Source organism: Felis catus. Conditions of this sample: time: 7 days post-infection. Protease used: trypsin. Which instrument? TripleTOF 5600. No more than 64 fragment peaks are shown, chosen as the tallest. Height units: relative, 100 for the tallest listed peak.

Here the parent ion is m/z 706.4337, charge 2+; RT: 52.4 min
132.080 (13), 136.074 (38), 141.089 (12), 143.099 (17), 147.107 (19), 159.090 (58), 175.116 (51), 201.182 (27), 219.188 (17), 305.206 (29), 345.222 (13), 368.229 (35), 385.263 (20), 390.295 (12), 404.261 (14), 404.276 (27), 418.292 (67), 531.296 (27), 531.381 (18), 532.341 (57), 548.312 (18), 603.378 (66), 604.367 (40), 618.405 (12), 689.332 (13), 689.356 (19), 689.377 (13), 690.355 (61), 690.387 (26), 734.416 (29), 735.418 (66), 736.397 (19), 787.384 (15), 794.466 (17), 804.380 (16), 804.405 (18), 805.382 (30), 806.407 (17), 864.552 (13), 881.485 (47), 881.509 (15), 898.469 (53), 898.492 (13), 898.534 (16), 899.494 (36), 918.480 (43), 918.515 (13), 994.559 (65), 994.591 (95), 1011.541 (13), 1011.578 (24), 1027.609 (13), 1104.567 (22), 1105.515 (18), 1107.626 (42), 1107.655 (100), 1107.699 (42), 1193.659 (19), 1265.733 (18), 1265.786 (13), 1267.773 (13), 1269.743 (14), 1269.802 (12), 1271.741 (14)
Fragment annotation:
m/z 136.07: immonium Y
m/z 175.12: y1
m/z 368.23: y3-NH3
m/z 385.26: y3
m/z 390.30: a1
m/z 418.29: b1
m/z 531.30: y4-NH3
m/z 531.38: b2
m/z 548.31: y4
m/z 864.55: b5
m/z 881.51: y7
m/z 994.59: y8
m/z 1027.61: b6
Leading candidate: [iTRAQ8plex]-ILPHVYPIR
Probability correct: 90%
Close rivals: nothing close
PTMs: an iTRAQ 8-plex tag on the N-terminus
Molecular formula: C61[13C]7H110N17[15N]O14
Calculated mass: 1410.8654 Da
Precursor error: -8.9 ppm
Cleavages seen: 5 of 8
Organism: Felis catus
Precursor neutral mass: 1410.853 Da
Residues the ladder does not order: P3-V5, P7-I8